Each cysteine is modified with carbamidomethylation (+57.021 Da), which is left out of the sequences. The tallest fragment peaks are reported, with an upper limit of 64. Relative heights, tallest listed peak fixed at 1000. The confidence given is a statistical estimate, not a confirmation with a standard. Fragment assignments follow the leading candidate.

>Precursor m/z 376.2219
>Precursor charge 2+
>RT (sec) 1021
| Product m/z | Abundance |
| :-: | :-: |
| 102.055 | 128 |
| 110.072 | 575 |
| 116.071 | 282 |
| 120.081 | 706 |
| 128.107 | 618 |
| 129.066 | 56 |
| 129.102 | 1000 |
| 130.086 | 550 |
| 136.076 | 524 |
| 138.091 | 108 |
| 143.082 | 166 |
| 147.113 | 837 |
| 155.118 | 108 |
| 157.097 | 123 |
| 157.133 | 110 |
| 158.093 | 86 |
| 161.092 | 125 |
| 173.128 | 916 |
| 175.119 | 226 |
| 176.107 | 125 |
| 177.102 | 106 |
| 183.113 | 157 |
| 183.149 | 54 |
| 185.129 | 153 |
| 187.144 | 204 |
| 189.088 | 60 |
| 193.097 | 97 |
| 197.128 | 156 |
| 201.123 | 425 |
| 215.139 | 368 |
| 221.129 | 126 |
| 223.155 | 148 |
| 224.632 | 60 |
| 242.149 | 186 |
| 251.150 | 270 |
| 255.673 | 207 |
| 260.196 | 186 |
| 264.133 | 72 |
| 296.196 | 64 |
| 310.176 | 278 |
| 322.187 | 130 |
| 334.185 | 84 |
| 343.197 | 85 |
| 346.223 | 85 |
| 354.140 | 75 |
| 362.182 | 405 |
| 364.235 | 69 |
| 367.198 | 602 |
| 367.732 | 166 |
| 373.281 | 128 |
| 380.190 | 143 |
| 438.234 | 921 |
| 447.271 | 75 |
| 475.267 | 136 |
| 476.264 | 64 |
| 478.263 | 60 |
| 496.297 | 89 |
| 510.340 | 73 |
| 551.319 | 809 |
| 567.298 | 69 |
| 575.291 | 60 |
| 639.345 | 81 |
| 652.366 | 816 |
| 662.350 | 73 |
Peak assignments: 147.113 = y1 +K, 310.176 = y2 +Y, 367.198 = y3 +G, 438.234 = y4 +A, 551.319 = y5 +L, 652.366 = y6 +T, 201.123 = b2 +VT, 129.102 = y1-H2O, 130.086 = y1-NH3, 183.113 = b2-H2O, 296.196 = b3-H2O, 173.128 = a2, 129.066 = int AG, 157.133 = int LA-CO, 185.129 = int LA, 187.144 = int TL-CO, 197.128 = int TL-H2O, 215.139 = int TL, 242.149 = int LAG, 343.197 = int TLAG, 136.076 = immonium Y
Best match: VTLAGYK
P(correct): 99%
Modified residues: none; Precursor mass error: +2.2 ppm; Explained intensity: 57%; Protein match: Uncharacterized protein (CHLRE_09g389150v5, A0A2K3DDM6)

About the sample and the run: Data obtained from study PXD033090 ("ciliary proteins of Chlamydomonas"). The sample originates from Chlamydomonas reinhardtii. The sample: strain: 21gr (CC-1690, mt+); genotype: wild type; material: cilia. Digestion: trypsin. Fragmentation by HCD; spectra measured on Q Exactive HF.